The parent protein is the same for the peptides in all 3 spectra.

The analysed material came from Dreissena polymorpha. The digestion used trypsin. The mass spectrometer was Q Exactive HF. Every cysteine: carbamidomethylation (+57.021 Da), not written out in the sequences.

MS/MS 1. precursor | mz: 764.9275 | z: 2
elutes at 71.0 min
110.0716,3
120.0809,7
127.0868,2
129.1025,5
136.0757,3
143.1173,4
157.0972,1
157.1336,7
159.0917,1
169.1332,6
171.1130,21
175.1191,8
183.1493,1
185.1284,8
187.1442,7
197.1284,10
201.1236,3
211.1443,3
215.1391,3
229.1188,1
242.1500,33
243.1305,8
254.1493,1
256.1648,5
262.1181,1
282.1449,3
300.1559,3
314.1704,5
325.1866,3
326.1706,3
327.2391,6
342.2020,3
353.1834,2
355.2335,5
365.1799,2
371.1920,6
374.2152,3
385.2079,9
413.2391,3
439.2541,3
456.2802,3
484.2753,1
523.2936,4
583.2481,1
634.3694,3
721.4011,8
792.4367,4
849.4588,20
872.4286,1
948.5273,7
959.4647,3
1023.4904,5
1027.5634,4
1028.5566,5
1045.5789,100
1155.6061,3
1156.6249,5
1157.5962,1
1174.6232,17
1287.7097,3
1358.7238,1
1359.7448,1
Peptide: VAALEPVGASFLAQR
How sure: almost certain, 99%
Marked peaks:
110.0716,3 none
120.0809,7 F immonium
127.0868,2 none
129.1025,5 int VG-CO
136.0757,3 none
143.1173,4 a2
157.0972,1 int VG
157.1336,7 int AL-CO
159.0917,1 none
169.1332,6 int PV-CO
171.1130,21 b2
175.1191,8 y1
183.1493,1 none
185.1284,8 int AL
187.1442,7 none
197.1284,10 int PV
201.1236,3 none
211.1443,3 none
215.1391,3 none
229.1188,1 none
242.1500,33 b3
243.1305,8 none
254.1493,1 int PVG
256.1648,5 int AAL
262.1181,1 none
282.1449,3 none
300.1559,3 none
314.1704,5 int ALE
325.1866,3 int PVGA
326.1706,3 int EPV
327.2391,6 a4
342.2020,3 none
353.1834,2 none
355.2335,5 b4
365.1799,2 none
371.1920,6 none
374.2152,3 y3
385.2079,9 int AALE
413.2391,3 none
439.2541,3 int LEPV
456.2802,3 a5
484.2753,1 b5
523.2936,4 y10^2
583.2481,1 none
634.3694,3 y5
721.4011,8 y6
792.4367,4 y7
849.4588,20 y8
872.4286,1 none
948.5273,7 y9
959.4647,3 none
1023.4904,5 none
1027.5634,4 y10-H2O
1028.5566,5 y10-NH3
1045.5789,100 y10
1155.6061,3 none
1156.6249,5 none
1157.5962,1 y11-NH3
1174.6232,17 y11
1287.7097,3 y12
1358.7238,1 none
1359.7448,1 none

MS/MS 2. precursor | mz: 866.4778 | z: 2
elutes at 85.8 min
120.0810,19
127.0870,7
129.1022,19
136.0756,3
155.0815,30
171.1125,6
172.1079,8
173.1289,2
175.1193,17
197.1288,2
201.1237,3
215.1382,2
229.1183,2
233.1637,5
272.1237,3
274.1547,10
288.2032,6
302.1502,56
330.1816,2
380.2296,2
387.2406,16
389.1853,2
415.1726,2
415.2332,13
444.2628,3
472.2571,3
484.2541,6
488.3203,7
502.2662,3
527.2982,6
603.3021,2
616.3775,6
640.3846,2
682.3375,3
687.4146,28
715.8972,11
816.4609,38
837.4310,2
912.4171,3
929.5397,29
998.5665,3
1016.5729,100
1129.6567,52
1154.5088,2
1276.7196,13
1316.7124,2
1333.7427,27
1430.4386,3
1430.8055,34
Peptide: LGMPGFLSLEAQSLLR
How sure: almost certain, 99%
Marked peaks:
120.0810,19 F immonium
127.0870,7 int PG-CO
129.1022,19 none
136.0756,3 none
155.0815,30 int PG
171.1125,6 b2
172.1079,8 none
173.1289,2 int LS-CO
175.1193,17 y1
197.1288,2 none
201.1237,3 int LS
215.1382,2 none
229.1183,2 none
233.1637,5 none
272.1237,3 none
274.1547,10 a3
288.2032,6 y2
302.1502,56 b3
330.1816,2 none
380.2296,2 none
387.2406,16 none
389.1853,2 none
415.1726,2 none
415.2332,13 int PGFL
444.2628,3 none
472.2571,3 none
484.2541,6 none
488.3203,7 y4
502.2662,3 int PGFLS
527.2982,6 none
603.3021,2 b6
616.3775,6 y5
640.3846,2 none
682.3375,3 none
687.4146,28 y6
715.8972,11 y13^2
816.4609,38 y7
837.4310,2 none
912.4171,3 none
929.5397,29 y8
998.5665,3 y9-H2O
1016.5729,100 y9
1129.6567,52 y10
1154.5088,2 none
1276.7196,13 y11
1316.7124,2 y12-NH3
1333.7427,27 y12
1430.4386,3 none
1430.8055,34 y13

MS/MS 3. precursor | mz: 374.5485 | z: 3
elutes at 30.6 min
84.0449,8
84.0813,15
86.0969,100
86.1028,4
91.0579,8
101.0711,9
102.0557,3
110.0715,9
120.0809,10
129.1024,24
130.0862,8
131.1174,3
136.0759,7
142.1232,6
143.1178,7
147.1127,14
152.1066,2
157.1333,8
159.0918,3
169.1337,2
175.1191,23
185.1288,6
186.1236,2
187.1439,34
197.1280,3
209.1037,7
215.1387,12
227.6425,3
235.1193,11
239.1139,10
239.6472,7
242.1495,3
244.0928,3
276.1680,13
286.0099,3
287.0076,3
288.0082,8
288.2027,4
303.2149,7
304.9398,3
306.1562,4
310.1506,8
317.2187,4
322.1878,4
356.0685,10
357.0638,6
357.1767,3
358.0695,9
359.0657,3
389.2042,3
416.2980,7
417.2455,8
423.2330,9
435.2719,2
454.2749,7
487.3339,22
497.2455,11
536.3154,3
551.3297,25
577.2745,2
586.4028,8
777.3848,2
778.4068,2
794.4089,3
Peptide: LTLQDPHAVK
How sure: almost certain, 99%
Marked peaks:
84.0449,8 Q-NH3 immonium
84.0813,15 K-NH3 immonium
86.0969,100 L/I immonium
86.1028,4 none
91.0579,8 none
101.0711,9 Q immonium
102.0557,3 none
110.0715,9 H immonium
120.0809,10 none
129.1024,24 y1-H2O
130.0862,8 y1-NH3
131.1174,3 none
136.0759,7 none
142.1232,6 none
143.1178,7 none
147.1127,14 y1
152.1066,2 none
157.1333,8 none
159.0918,3 none
169.1337,2 none
175.1191,23 none
185.1288,6 none
186.1236,2 none
187.1439,34 a2
197.1280,3 b2-H2O
209.1037,7 int HA
215.1387,12 b2
227.6425,3 y4^2
235.1193,11 int PH
239.1139,10 none
239.6472,7 none
242.1495,3 int LQ
244.0928,3 int QD
276.1680,13 y5^2
286.0099,3 none
287.0076,3 none
288.0082,8 none
288.2027,4 none
303.2149,7 none
304.9398,3 none
306.1562,4 int PHA
310.1506,8 none
317.2187,4 y3
322.1878,4 none
356.0685,10 none
357.0638,6 none
357.1767,3 int LQD
358.0695,9 none
359.0657,3 none
389.2042,3 none
416.2980,7 none
417.2455,8 none
423.2330,9 none
435.2719,2 none
454.2749,7 y4
487.3339,22 none
497.2455,11 none
536.3154,3 none
551.3297,25 y5
577.2745,2 none
586.4028,8 none
777.3848,2 y7-NH3
778.4068,2 none
794.4089,3 y7

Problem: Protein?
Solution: Ribosomal protein S6 kinase (DPMN_046043, A0A9D4I1X2).

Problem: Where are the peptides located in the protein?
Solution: LGMPGFLSLEAQSLLR (277-292), LTLQDPHAVK (684-693), VAALEPVGASFLAQR (709-723).

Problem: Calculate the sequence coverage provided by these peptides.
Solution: Covered: 41 of 735 residues = 6%.